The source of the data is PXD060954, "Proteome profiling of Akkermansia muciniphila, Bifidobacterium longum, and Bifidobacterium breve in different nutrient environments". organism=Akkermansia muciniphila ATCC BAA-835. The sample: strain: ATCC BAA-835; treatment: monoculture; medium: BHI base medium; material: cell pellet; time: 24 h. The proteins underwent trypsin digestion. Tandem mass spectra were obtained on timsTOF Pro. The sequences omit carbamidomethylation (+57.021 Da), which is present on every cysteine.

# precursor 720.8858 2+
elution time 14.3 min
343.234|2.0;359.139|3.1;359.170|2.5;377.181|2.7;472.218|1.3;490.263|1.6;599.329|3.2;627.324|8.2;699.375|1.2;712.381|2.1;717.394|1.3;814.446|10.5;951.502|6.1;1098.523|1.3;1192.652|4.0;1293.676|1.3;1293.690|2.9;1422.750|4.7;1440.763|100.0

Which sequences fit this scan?
FTQIHPTCIPVK
Confidence: 0.99

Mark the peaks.
343.234 y3, 717.394 y6, 814.446 y7, 951.502 y8, 1192.652 y10, 1293.690 y11, 377.181 b3, 490.263 b4, 627.324 b5, 1098.523 b9, 599.329 y5-NH3, 699.375 y6-H2O, 359.170 b3-H2O, 712.381 precursor-NH3++, 1440.763 precursor, 359.139 int. PTC, 472.218 int. PTCI

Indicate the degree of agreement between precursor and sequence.
Calc. m/z 720.8870, error -1.7 ppm.

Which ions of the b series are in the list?
b3, b4, b5 and b9.